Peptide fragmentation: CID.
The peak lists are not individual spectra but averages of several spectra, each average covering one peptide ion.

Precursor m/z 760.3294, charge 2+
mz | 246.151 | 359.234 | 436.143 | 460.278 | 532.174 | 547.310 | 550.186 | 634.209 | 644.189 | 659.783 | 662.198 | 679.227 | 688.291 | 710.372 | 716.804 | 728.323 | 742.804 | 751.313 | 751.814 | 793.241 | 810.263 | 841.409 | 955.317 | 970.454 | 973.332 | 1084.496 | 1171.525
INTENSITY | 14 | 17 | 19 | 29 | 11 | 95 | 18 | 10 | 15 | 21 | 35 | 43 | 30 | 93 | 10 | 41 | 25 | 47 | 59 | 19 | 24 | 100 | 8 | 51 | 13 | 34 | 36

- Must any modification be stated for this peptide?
  Modified: yes (oxidation on M4).

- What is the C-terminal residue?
  Arginine, symbol R.

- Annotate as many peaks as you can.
  246.151 is y2+, 359.234 is y3+, 460.278 is y4+, 547.310 is y5+, 710.372 is y6+, 841.409 is y7+, 970.454 is y8+, 1084.496 is y9+, 1171.525 is y10+, 659.783 is y11++, 688.291 is y12++, 716.804 is y13++, 436.143 is b5+, 550.186 is b6+, 679.227 is b7+, 810.263 is b8+, 973.332 is b9+, 532.174 is b6-H2O+, 662.198 is b7-NH3+, 793.241 is b8-NH3+, 955.317 is b9-H2O+, 728.323 is prec-CH4SO++, 751.313 is prec-H2O++, 751.814 is prec-NH3++

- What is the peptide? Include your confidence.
  SGGM(+15.99)SNEMYSTIAR, 0.99

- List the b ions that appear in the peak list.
  b5, b6, b7, b8 and b9.

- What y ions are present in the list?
  y2, y3, y4, y5, y6, y7, y8, y9, y10, y11, y12 and y13.

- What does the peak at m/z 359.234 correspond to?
  m/z 359.234 is y3+: the last 3 residues (IAR), charge 1+.